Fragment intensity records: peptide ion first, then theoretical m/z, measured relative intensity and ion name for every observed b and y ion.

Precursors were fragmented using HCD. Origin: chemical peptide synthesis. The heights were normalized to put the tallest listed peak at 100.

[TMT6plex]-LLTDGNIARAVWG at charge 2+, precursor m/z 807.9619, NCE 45
262.119 12 (y2)
343.254 100 (b1)
456.338 42 (b2)
557.386 17 (b3)
588.325 10 (y5)
592.353 8 (b9^2)
659.362 8 (y6)
672.413 44 (b4)
729.434 28 (b5)
772.446 7 (y7)
843.477 89 (b6)
886.489 6 (y8)
943.511 78 (y9)
956.561 11 (b7)
1027.599 7 (b8)
1058.538 5 (y10)
1159.585 6 (y11)
1272.670 9 (y12)

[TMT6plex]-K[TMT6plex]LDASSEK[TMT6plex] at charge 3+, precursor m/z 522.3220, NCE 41
294.218 16 (b1^2)
376.276 31 (y1)
408.273 100 (b3^2)
443.792 10 (b4^2)
487.308 11 (b5^2)
505.318 11 (y2)
587.428 6 (b1)
592.350 17 (y3)
595.345 5 (b7^2)
679.382 13 (y4)
750.419 37 (y5)
815.539 12 (b3)
865.446 12 (y6)
973.608 5 (b5)
978.531 10 (y7)

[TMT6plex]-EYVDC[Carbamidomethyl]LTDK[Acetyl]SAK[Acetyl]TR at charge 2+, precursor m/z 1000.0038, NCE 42
175.119 42 (y1)
276.167 9 (y2)
359.213 100 (b1)
446.272 6 (y3)
517.309 8 (y4)
522.276 40 (b2)
604.341 9 (y5)
621.345 16 (b3)
736.371 42 (b4)
774.447 49 (y6)
889.474 4 (y7)
896.402 11 (b5)
990.521 2 (y8)
1009.486 5 (b6)
1103.605 3 (y9)
1225.561 4 (b8)
1263.636 7 (y10)
1378.663 3 (y11)

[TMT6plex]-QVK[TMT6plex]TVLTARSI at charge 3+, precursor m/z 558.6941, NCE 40
132.102 10 (y1)
219.134 17 (y2)
358.229 33 (b1)
375.235 3 (y3)
407.781 18 (b3^2)
446.272 6 (y4)
457.297 14 (b2)
458.305 36 (b4^2)
507.839 55 (b5^2)
547.320 14 (y5)
564.381 46 (b6^2)
609.393 13 (y9^2)
614.905 32 (b7^2)
650.424 17 (b8^2)
658.927 34 (y10^2)
660.404 19 (y6)
759.472 100 (y7)
860.520 10 (y8)
1316.846 1 (y10)